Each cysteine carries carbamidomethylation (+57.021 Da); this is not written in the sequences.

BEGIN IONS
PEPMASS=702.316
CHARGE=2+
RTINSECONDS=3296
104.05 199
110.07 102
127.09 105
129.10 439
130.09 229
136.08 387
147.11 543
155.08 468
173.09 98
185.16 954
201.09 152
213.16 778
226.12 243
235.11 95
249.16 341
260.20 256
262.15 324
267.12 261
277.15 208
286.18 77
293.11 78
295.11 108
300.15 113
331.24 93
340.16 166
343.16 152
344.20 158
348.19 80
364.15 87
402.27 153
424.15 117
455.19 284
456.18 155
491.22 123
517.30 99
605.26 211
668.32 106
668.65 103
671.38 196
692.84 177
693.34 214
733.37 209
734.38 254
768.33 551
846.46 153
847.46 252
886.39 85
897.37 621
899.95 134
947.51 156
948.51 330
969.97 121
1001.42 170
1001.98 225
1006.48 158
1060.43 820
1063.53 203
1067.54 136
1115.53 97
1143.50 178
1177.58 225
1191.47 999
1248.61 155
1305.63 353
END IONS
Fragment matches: 104.05 -> imm(M); 136.08 -> imm(Y); 185.16 -> a2; 213.16 -> b2; 262.15 -> y2; 344.20 -> b3; 424.15 -> internal-MYE; 491.22 -> y5; 605.26 -> y6; 768.33 -> y7; 897.37 -> y8; 1060.43 -> y9; 1191.47 -> y10
Putative IDs:
1) VIMYEYNGGDSR [confident]
Modified residues: none | Intensity explained: 39% | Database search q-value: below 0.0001 | Order not fixed by the main ion series: V1-I2, G8-D10, S11-R12

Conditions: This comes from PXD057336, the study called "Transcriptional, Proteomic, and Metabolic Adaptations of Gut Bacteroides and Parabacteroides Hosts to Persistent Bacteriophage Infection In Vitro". Pellets and lyophilized supernatants were lysed in SDS/TEAB, reduced with DTT, alkylated with IAA and trypsin-digested on S-Trap columns. 1D nanoLC-MS/MS ran on a 75 cm C18 column with a 140 min gradient on an Orbitrap Exploris 480, top-15 DDA. Cleavage enzyme: trypsin. MS/MS on Orbitrap Exploris 480, fragmentation by HCD.